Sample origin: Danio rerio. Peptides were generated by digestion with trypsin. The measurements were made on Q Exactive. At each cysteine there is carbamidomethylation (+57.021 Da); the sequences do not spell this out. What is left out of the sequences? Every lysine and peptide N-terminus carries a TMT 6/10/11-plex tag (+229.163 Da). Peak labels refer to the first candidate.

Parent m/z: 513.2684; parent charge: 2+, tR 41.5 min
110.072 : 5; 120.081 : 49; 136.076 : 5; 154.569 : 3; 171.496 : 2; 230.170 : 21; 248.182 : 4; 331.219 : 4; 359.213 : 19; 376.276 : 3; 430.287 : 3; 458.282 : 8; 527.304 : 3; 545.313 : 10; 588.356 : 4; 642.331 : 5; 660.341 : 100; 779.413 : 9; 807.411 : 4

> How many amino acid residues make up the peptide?
The peptide has 7 residues.

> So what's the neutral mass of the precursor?
1024.522 Da = 2 × (m/z − 1.00728).

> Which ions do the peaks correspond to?
359.213 = b(1) +E; 458.282 = b(2) +V; 545.313 = b(3) +S; 660.341 = b(4) +D; 807.411 = b(5) +F; 527.304 = b(3)-H2O; 642.331 = b(4)-H2O; 331.219 = a(1); 430.287 = a(2); 779.413 = a(5); 120.081 = imm. F; 230.170 = cleaved tag

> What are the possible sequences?
EVSDFIS
Confidence in the match: 95%